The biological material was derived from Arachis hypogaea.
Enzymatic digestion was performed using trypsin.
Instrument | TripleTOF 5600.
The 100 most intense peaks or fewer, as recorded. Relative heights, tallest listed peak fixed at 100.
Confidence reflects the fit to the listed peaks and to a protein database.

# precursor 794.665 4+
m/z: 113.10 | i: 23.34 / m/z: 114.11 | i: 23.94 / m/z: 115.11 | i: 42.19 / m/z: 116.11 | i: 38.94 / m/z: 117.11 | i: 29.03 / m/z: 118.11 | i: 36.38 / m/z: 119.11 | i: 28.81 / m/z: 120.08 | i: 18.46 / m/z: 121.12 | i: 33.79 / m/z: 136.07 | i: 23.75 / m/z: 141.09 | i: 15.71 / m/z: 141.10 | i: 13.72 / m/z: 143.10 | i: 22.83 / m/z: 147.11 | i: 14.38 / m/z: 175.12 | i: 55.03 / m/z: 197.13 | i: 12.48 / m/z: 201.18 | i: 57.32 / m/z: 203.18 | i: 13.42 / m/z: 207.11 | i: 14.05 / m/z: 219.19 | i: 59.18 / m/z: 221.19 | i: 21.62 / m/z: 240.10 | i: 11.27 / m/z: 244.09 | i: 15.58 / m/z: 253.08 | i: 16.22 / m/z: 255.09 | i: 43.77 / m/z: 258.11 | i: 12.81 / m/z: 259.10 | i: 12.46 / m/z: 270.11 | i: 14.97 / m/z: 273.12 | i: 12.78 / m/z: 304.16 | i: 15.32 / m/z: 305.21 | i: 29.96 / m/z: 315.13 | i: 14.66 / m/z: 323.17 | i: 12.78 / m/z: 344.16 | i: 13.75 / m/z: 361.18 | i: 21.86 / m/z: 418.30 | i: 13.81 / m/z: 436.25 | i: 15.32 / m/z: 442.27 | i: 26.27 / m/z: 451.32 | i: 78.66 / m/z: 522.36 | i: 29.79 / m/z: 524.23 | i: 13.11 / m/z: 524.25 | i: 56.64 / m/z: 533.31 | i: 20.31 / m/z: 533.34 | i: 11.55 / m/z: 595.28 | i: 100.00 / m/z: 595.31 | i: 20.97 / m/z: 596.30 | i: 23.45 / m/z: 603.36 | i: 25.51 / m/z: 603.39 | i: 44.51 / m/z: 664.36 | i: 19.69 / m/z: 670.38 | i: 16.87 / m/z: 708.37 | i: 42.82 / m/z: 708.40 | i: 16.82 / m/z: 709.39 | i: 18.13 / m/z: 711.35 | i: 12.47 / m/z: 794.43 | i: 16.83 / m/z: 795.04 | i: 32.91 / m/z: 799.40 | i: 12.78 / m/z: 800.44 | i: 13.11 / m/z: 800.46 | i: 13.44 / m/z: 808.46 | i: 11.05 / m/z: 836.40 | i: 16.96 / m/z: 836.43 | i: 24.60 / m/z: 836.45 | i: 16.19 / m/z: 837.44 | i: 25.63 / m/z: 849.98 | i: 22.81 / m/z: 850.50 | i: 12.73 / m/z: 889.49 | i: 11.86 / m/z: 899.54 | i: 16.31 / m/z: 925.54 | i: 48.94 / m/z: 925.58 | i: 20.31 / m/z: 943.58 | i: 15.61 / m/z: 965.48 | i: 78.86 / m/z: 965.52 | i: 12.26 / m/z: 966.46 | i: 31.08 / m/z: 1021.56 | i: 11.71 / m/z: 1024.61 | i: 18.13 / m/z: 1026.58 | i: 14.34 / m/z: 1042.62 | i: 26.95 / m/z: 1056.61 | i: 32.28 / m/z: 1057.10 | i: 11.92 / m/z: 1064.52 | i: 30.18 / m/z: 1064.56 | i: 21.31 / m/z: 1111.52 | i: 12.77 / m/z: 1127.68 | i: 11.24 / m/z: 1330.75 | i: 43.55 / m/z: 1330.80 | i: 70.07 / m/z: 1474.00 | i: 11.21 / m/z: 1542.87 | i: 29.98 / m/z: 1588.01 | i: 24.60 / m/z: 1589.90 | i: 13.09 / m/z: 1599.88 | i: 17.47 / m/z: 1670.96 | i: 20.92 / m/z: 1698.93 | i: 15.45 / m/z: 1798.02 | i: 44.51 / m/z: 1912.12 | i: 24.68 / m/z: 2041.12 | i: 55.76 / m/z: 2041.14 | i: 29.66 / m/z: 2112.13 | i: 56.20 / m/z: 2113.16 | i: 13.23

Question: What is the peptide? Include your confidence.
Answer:
1. [iTRAQ8plex]-HLDEVK[iTRAQ8plex]PDGVVNEAVEQIAYADR, probability 0.99

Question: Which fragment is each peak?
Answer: y1 at 175.12; y3 at 361.18; y4 at 524.25; y5 at 595.28; y6 at 708.37; y7 at 836.43; y8 at 965.48; y9 at 1064.52; b1 at 442.27; b3 at 670.38; b6 at 1330.80; b8 at 1542.87; b9 at 1599.88; b9^2 at 800.44; b10 at 1698.93; b10^2 at 849.98; b11 at 1798.02; b13 at 2041.12; b14 at 2112.13; y2-NH3 at 273.12; y3-NH3 at 344.16; a10 at 1670.96; NEA internal at 315.13; imm. Y at 136.07; cleaved tag at 305.21; reporter ion at 113.10; reporter ion at 114.11; reporter ion at 115.11; reporter ion at 116.11; reporter ion at 117.11; reporter ion at 118.11; reporter ion at 119.11; reporter ion at 121.12

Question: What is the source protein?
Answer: CobW C-terminal domain-containing protein (Ahy_A09g041804, A0A445BDU1), residues 238 to 260.

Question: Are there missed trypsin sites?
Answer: None present.

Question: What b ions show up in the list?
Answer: b1, b3, b6, b8, b9, b10, b11, b13 and b14.